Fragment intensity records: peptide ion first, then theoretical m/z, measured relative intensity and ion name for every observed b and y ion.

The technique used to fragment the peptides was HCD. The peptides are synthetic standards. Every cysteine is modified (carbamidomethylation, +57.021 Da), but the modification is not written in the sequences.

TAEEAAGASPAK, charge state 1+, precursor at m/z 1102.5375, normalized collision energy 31
147.113   8 y1
173.092   8 b2
218.150   7 y2
302.135   10 b3
315.203   80 y3
402.235   100 y4
431.177   15 b4
473.272   22 y5
502.214   20 b5
530.293   63 y6
573.251   20 b6
601.330   49 y7
630.273   19 b7
672.367   33 y8
701.310   26 b8
788.342   27 b9
801.410   18 y9
930.453   12 y10

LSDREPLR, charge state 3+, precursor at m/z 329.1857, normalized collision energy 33
175.119   49 y1
193.132   1 y3^2+
288.203   4 y2
335.703   34 y5^2+
385.256   48 y3
393.217   11 y6^2+
436.733   100 y7^2+
514.298   16 y4
698.347   12 b6

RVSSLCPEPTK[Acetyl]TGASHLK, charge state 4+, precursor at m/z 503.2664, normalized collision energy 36
147.113   12 y1
260.197   9 y2
272.166   6 b5^2+
306.677   3 y6^2+
343.209   2 b3
397.256   7 y3
430.241   58 b4
484.288   10 y4
541.304   65 y10^2+
543.325   100 b5
555.325   5 y5
612.346   36 y6
654.351   9 y12^2+
703.356   27 b6
713.394   31 y7
883.500   13 y8
984.547   11 y9
1081.600   26 y10

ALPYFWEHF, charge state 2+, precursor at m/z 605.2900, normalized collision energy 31
166.086   11 y1
185.128   23 b2
303.145   100 y2
432.188   25 y3
513.229   97 y7^2+
618.267   24 y4
765.336   97 y5
928.399   69 y6
1025.452   59 y7

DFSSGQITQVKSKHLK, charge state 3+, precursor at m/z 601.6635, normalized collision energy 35
147.113   38 y1
260.197   25 y2
263.103   58 b2
350.135   12 b3
397.256   33 y3
525.351   8 y4
534.830   25 y9^2+
591.372   25 y10^2+
612.383   29 y5
655.401   8 y11^2+
683.912   46 y12^2+
727.428   46 y13^2+
740.478   25 y6
770.944   100 y14^2+
839.546   17 y7
967.605   12 y8
1068.652   38 y9
1181.736   8 y10